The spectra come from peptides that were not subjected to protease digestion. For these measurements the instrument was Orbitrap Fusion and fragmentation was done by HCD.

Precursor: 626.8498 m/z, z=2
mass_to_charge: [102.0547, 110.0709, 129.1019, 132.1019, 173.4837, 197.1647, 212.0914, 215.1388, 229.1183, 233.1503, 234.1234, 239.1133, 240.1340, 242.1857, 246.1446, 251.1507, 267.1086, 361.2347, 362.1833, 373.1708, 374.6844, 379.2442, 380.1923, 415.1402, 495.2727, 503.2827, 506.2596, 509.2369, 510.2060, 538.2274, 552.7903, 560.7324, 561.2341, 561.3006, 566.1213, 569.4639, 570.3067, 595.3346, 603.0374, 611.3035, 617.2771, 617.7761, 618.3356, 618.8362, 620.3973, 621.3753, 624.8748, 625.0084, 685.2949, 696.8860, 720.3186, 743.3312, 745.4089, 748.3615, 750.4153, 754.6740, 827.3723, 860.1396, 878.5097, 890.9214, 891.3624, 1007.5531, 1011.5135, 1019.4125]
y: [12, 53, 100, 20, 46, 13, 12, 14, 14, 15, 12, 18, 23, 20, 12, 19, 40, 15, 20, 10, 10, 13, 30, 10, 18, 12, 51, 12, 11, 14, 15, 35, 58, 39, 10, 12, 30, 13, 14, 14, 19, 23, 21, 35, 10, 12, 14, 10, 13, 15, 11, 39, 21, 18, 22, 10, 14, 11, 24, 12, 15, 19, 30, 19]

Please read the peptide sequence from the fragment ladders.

Taking the precursor at m/z 626.8498 with its charge of 2+, we get a neutral mass of 1251.685 Da.

The y ions, taken from the C-terminus, build up from water plus a proton (19.018):
y1 132.1019: +113.0841 = L/I
y2 246.1446: +114.0427 = N
y4 503.2827: +257.1381 = tentatively E + K, or R + T, order unknown
y6 745.4089: +242.1262 = tentatively E + L/I, or K + N, order unknown
y8 1011.5135: +266.1046 = tentatively E + H, order unknown
The last y ion falls 241.18 short of MH+, which corresponds to tentatively K + L/I, order unknown

b ions read from the N-terminal end; the starting point is a proton (1.007):
b2 242.1857: +241.1784 = tentatively K + L/I, order unknown
b3 379.2442: +137.0585 = H
b5 621.3753: +242.1311 = tentatively E + L/I, or K + N, order unknown
b6 750.4153: +129.0400 = E
b7 878.5097: +128.0944 = K
b8 1007.5531: +129.0434 = E
Last b ion to whole peptide (MH+, less water): 227.13 = tentatively A + R, or L/I + N, or Q + V, order unknown

Between the cleavages of b 379.2442 and y 745.4089, by the precursor mass: 129.05 = E
Between the cleavages of b 621.3753 and y 745.4089, by the precursor mass: 113.08 = L/I

These steps get as far as (241.1784 Da)HELEKENL, leaving the gaps open. L = Leu or Ile.

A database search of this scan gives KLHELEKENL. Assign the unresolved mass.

241.1784 = KL (calculated 241.179)
Total: 1251.682 Da calculated, 1251.685 Da from the precursor.

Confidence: almost certain
Peaks accounted for: immonium E (102.0547) | immonium H (110.0709) | y1 (132.1019) | y2-NH3 (229.1183) | b2 (242.1857) | y2 (246.1446) | b3-H2O (361.2347) | internal-LHE-H2O (362.1833) | b3 (379.2442) | internal-LHE (380.1923) | b8-H2O 2+ (495.2727) | y4 (503.2827) | y8 2+ (506.2596) | internal-HELE (509.2369) | b9-NH3 2+ (552.7903) | b9 2+ (561.3006) | precursor-NH3 2+ (618.3356) | b5 (621.3753) | y6 (745.4089) | b6 (750.4153) | b7 (878.5097) | b8 (1007.5531) | y8 (1011.5135)